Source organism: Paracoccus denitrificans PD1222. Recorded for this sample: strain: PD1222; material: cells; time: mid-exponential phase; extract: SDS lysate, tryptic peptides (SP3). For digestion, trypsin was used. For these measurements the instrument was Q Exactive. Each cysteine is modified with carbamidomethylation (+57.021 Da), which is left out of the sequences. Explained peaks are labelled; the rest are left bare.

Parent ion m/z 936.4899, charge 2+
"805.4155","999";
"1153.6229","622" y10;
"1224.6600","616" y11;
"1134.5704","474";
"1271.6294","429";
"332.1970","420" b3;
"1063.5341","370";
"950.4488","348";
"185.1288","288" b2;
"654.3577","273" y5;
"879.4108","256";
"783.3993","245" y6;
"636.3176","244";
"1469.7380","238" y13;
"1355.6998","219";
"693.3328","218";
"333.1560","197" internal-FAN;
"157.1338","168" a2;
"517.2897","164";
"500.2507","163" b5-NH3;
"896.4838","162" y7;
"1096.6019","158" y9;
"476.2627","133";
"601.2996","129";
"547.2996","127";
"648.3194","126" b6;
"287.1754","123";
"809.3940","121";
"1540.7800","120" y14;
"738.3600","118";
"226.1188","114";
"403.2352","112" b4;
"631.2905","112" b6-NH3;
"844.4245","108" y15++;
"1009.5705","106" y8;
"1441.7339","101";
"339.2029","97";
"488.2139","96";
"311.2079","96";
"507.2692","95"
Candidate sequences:
- ALFANMAGSLIEHEQIK, 99%
Theoretical neutral mass: 1870.9611 Da | Bond coverage: 10 of 16 | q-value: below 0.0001 | Source protein: Large ribosomal subunit protein bL17 (rplQ, A1B053) | Protein positions: 19-35 | Protein's organism: Paracoccus denitrificans | Precursor neutral mass: 1870.965 Da
Probably co-isolated: FDPAGLHALAWGEQGFR (2+), giving b5 488.21, y4 507.27, b6 601.30, y6 693.33, b7 738.36, b8 809.39, y7 879.41, y8 950.45, y9 1063.53, y10 1134.57, y11 1271.63, y13 1441.73